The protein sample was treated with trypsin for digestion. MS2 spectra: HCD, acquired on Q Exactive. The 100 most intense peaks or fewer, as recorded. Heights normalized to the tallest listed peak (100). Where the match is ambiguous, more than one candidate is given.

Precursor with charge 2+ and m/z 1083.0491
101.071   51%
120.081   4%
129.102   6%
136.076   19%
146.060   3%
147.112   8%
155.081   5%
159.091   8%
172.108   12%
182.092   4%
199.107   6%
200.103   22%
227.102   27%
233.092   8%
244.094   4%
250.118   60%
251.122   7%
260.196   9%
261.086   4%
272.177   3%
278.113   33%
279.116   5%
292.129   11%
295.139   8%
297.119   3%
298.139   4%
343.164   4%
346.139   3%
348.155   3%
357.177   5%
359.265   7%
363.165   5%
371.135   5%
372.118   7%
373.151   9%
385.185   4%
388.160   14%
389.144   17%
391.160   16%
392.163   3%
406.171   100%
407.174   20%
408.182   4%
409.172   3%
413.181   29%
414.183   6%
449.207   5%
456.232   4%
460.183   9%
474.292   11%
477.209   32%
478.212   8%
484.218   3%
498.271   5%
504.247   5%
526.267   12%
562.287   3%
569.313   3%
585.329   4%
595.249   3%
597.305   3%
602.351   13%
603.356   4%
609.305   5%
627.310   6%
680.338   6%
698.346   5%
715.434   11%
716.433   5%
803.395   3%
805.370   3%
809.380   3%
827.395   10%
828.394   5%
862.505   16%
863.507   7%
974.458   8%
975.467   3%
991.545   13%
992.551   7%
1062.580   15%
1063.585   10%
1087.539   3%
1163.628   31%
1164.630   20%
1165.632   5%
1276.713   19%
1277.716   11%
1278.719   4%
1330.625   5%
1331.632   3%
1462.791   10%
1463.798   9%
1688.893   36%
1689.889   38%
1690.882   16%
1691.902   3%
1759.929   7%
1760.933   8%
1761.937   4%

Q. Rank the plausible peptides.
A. NYQAPEWLTAEFLQDVLK (0.99)

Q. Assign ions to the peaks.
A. immonium Q (101.071), immonium F (120.081), y1-H2O (129.102), immonium Y (136.076), y1 (147.112), immonium W (159.091), internal QA-CO (172.108), internal PE-CO (199.107), internal QA (200.103), internal PE (227.102), internal QD (244.094), a2 (250.118), a2 isotope (251.122), y2 (260.196), b2-NH3 (261.086), b2 (278.113), b2 isotope (279.116), internal YQ (292.129), internal APE (298.139), internal QDV (343.164), internal AEF (348.155), internal LQD (357.177), y3 (359.265), internal YQA (363.165), b3-H2O (388.160), b3-NH3 (389.144), b3 (406.171), b3 isotope (407.174), internal PEW (413.181), internal PEW isotope (414.183), b4-NH3 (460.183), y4 (474.292), b4 (477.209), b4 isotope (478.212), internal APEW (484.218), internal FLQD (504.247), internal PEWL (526.267), y5-NH3 (585.329), y5 (602.351), y5 isotope (603.356), internal PEWLT (627.310), internal PEWLTA (698.346), y6 (715.434), y6 isotope (716.433), y7 (862.505), y7 isotope (863.507), y8 (991.545), y8 isotope (992.551), y9 (1062.580), y9 isotope (1063.585), y10 (1163.628), y10 isotope (1164.630), y10 2nd isotope (1165.632), y11 (1276.713), y11 isotope (1277.716), y11 2nd isotope (1278.719), y12 (1462.791), y12 isotope (1463.798), y14 (1688.893), y14 isotope (1689.889), y14 2nd isotope (1690.882), y15 (1759.929), y15 isotope (1760.933), y15 2nd isotope (1761.937)

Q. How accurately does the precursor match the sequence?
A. We calculate m/z 1083.0493, so the error is -0.2 ppm.

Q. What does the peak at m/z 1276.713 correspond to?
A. m/z 1276.713 is due to y11, that is, the last 11 residues (LTAEFLQDVLK), charge 1+.

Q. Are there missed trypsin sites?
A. No, none.

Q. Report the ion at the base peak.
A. Peak m/z 406.171 -> b3: the first 3 residues (NYQ), charge 1+.